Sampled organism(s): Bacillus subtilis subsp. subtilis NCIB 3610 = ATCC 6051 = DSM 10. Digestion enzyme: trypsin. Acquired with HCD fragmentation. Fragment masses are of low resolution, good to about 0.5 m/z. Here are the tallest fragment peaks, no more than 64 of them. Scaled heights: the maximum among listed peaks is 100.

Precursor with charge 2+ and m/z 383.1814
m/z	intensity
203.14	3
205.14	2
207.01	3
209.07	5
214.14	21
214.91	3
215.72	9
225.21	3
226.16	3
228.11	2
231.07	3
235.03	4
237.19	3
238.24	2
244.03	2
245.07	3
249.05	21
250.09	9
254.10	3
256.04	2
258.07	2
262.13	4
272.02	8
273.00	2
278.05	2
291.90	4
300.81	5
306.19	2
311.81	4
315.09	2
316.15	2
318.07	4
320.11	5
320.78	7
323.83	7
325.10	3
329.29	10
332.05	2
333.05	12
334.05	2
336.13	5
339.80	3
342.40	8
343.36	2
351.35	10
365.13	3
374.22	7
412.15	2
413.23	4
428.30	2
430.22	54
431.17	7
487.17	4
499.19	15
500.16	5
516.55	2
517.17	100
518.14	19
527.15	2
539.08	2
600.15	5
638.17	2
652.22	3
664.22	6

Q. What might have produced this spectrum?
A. TM(+15.99)SPASR (prob. 0.99)

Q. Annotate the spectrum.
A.
* 262.13 = y2
* 333.05 = y3
* 430.22 = y4
* 215.72 = y4^2
* 517.17 = y5
* 664.22 = y6
* 249.05 = b2
* 336.13 = b3
* 244.03 = y2-18
* 245.07 = y2-17
* 499.19 = y5-18
* 231.07 = b2-18
* 318.07 = b3-18
* 431.17 = y4 13C
* 518.14 = y5 13C

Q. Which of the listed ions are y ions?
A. y2, y3, y4, y5 and y6.

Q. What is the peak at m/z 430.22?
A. Identity of m/z 430.22: y4 - the last 4 residues (PASR), charge 1+.